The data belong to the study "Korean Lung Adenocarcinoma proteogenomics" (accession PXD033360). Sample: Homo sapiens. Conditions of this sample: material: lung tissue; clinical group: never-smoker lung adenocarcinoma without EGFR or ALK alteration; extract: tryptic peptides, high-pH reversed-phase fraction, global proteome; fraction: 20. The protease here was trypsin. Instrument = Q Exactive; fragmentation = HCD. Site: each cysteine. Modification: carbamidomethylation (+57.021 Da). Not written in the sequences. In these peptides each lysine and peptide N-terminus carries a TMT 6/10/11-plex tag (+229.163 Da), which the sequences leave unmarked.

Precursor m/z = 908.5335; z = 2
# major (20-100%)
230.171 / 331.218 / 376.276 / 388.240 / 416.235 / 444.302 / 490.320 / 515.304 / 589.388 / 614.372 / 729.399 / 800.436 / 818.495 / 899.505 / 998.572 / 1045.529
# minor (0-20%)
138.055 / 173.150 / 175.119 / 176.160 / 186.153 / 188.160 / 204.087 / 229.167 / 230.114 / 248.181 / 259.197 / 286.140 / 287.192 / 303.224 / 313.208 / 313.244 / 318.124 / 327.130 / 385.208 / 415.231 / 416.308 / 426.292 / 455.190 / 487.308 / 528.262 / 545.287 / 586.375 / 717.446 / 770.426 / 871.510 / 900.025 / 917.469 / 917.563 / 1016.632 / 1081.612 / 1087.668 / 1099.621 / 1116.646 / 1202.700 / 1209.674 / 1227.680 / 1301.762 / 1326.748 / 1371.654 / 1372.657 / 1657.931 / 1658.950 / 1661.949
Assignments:
ion	m/z
cleaved tag	230.171
b5	729.399
b2	416.235
b6	800.436
b7	899.505
b3	515.304
y2	490.320
y5	818.495
y1	376.276
y3	589.388
b8	998.572
b4	614.372
a2	388.240
y8	1087.668
y6	917.563
a3	487.308
b1	287.192
y4	717.446
precursor-NH3++	900.025
b9-H2O	1081.612
y9	1202.700
b10	1227.680
y7	1016.632
b9	1099.621
a7	871.510
y10	1301.762
a4	586.375
internal VVDA	385.208
b11	1326.748
a1	259.197
b10-H2O	1209.674
internal TQ	230.114
internal VDA	286.140
Hits:
1. GEVVDAVVTQVNK: 0.99
Formula: C74[13C]8H140N18[15N]2O25; Calculated mass: 1815.0508 Da; Precursor error: +0.9 ppm; Share of listed intensity explained: 72%; Bonds covered: 12 of 12; Measured neutral mass: 1815.052 Da